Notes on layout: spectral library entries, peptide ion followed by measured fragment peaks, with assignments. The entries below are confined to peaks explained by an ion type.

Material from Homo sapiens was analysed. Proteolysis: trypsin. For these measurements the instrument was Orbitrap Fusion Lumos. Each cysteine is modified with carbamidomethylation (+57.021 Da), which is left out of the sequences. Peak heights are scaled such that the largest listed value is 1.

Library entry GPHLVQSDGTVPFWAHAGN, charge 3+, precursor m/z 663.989
159.091, 0.09 <immonium W>
169.134, 0.08 <int VP-CO>
197.128, 0.10 <int VP>
201.123, 0.08 <int TV>
209.102, 0.15 <int AH>
217.133, 0.25 <int PF-CO>
245.129, 0.16 <int PF>
251.151, 0.08 <int HL>
292.139, 0.15 <b3>
377.228, 0.09 <a4>
381.156, 0.09 <y4-NH3>
395.181, 0.13 <int WAH>
398.178, 0.38 <y4>
405.222, 0.16 <b4>
431.209, 0.11 <int PFW>
441.698, 0.11 <y8-NH3^2>
450.212, 0.38 <y8^2>
466.222, 0.08 <int WAHA>
469.212, 0.22 <y5>
487.738, 0.13 <b10-H2O^2>
504.293, 0.23 <b5>
632.351, 0.13 <b6>
639.303, 0.28 <int PFWAH>
655.295, 0.35 <y6>
710.340, 0.38 <int PFWAHA>
802.367, 0.20 <y7>
816.397, 0.07 <b8-H2O>
834.413, 0.22 <b8>
882.391, 0.16 <y8-NH3>
891.438, 0.14 <b9>
899.415, 1.00 <y8>
974.469, 0.53 <b10-H2O>
992.482, 0.45 <b10>
1073.546, 0.14 <b11-H2O>
1091.543, 0.22 <b11>
P(correct): 99%

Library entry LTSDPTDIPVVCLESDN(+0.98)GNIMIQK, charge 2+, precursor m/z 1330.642
197.129, 0.06 <b2-H2O>
215.138, 0.08 <b2>
258.145, 0.11 <y2-NH3>
275.172, 0.09 <y2>
296.124, 0.10 <int DPT-H2O>
296.196, 0.05 <int PVV>
314.135, 0.55 <int DPT>
388.256, 0.15 <y3>
417.199, 0.13 <b4>
427.220, 0.38 <int PTDI>
429.162, 0.09 <int DPTD>
519.296, 0.22 <y4>
615.300, 0.05 <b6>
623.342, 0.09 <int PTDIPV>
698.355, 0.08 <int PVVCLE>
712.319, 0.18 <b7-H2O>
730.328, 0.45 <b7>
746.421, 0.08 <y6>
803.447, 0.53 <y7>
815.415, 0.06 <a8>
825.399, 0.30 <b8-H2O>
843.411, 0.58 <b8>
909.442, 0.06 <y16^2>
918.473, 0.40 <y8>
1033.501, 0.13 <y9>
1103.499, 0.06 <y10-NH3>
1120.534, 0.31 <y10>
1231.565, 0.05 <y11-H2O>
1249.569, 0.20 <y11>
1362.662, 0.15 <y12>
1522.695, 0.33 <y13>
1621.760, 0.21 <y14>
1720.833, 0.05 <y15>
1799.881, 0.09 <y16-H2O>
1800.847, 0.08 <y16-NH3>
1817.886, 1.00 <y16>
1930.965, 0.07 <y17>
P(correct): 99%

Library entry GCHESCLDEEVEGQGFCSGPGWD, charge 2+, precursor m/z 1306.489
159.091, 0.21 <immonium W>
244.107, 0.06 <int GW>
299.134, 0.07 <int SGPG>
320.123, 0.16 <y2>
341.160, 0.23 <int PGW>
355.117, 0.08 <b3>
398.181, 0.24 <int GPGW>
456.186, 0.05 <y4-H2O>
474.198, 1.00 <y4>
484.162, 0.18 <b4>
513.206, 0.05 <y5-H2O>
531.219, 0.41 <y5>
571.194, 0.09 <b5>
618.256, 0.13 <y6>
731.223, 0.18 <b6>
778.284, 0.17 <y7>
844.308, 0.22 <b7>
959.336, 0.36 <b8>
1088.381, 0.22 <b9>
1167.451, 0.15 <y11>
1199.403, 0.10 <b10-H2O>
1217.418, 0.46 <b10>
1316.490, 0.38 <b11>
1445.525, 0.32 <b12>
1630.603, 0.21 <b14>
1834.681, 0.07 <b16>
P(correct): 99%